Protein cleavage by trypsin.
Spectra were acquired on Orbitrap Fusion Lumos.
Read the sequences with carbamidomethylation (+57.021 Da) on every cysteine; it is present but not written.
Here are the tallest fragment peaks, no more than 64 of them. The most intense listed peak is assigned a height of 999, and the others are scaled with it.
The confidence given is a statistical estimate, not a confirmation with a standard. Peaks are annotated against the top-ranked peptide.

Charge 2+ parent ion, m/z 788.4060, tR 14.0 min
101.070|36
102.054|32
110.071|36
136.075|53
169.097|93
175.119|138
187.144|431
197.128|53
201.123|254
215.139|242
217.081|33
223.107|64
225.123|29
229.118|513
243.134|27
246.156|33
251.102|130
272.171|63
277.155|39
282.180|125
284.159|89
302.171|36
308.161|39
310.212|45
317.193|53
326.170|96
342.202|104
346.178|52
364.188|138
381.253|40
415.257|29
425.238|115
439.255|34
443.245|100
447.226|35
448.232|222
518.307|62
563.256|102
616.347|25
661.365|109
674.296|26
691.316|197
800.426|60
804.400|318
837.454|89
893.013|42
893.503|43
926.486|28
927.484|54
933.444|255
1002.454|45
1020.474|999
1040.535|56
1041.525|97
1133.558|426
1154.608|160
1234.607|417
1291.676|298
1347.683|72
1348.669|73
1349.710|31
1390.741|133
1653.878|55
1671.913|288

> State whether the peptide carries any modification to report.
No.

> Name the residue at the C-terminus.
It is arginine (R).

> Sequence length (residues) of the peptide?
14 amino acid residues.

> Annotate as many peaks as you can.
y1 +R 175.119, y2 +A 246.156, y3 +A 317.193, y4 +M 448.232, y5 +D 563.256, y6 +Q 691.316, y7 +L 804.400, y8 +E 933.444, y9 +S 1020.474, y10 +L 1133.558, y11 +T 1234.607, y12 +L 1347.683, b2 +VE 229.118, b3 +L 342.202, b4 +T 443.245, y6-NH3 674.296, b4-H2O 425.238, a2 201.123, a4 415.257, int(LT-CO) 187.144, int(LT-H2O) 197.128, int(LT) 215.139, int(SE) 217.081, int(EL-H2O) 225.123, int(EL) 243.134, int(TLS-H2O) 284.159, int(TLS) 302.171, imm(Q) 101.070, imm(E) 102.054

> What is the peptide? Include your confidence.
VELTLSELQDMAAR
Match confidence: 99%

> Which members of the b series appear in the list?
b2, b3 and b4.

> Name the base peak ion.
m/z 1020.474 = y9; the last 9 residues (SELQDMAAR), charge 1+.

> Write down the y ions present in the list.
y1, y2, y3, y4, y5, y6, y7, y8, y9, y10, y11 and y12.

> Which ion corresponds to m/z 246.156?
The signal at m/z 246.156 corresponds to y2, namely the last 2 residues (AR), charge 1+.